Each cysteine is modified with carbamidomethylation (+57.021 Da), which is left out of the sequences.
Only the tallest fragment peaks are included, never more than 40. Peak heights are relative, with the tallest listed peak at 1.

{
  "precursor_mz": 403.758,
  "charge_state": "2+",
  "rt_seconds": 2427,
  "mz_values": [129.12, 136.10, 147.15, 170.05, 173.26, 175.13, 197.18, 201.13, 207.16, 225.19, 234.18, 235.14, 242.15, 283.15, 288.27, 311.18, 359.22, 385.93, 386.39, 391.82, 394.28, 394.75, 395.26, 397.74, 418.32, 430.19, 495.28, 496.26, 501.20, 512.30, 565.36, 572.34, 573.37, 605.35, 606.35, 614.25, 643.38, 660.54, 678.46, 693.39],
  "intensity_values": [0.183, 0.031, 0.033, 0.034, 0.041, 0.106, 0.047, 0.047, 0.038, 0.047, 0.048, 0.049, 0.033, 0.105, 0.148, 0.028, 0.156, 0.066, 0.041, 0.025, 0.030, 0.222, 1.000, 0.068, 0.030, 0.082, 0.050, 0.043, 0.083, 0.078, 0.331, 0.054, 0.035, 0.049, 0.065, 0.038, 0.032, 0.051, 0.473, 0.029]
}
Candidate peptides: {"KLFALSK": "99%"}
Mods: none | Formula: C39H67N9O9 | Monoisotopic mass: 805.5062 Da | Taxon: Prymnesium parvum
Labelled peaks: 147.15: y1, 234.18: y2, 418.32: y4, 565.36: y5, 283.15: y5++, 678.46: y6, 242.15: b2, 129.12: y1-H2O, 225.19: b2-NH3, 643.38: b6-NH3, 394.75: parent-H2O++

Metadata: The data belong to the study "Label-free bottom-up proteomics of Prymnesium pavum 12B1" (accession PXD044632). The sample under study is from Prymnesium parvum. Sample details: strain: 12B1; material: lyophilized cell pellet; extract: tryptic peptides (urea/SDS lysate). The enzyme used for digestion was trypsin. Fragment spectra were generated by CID and measured on Orbitrap Fusion. The fragment scans are low resolution (about ±0.5 m/z).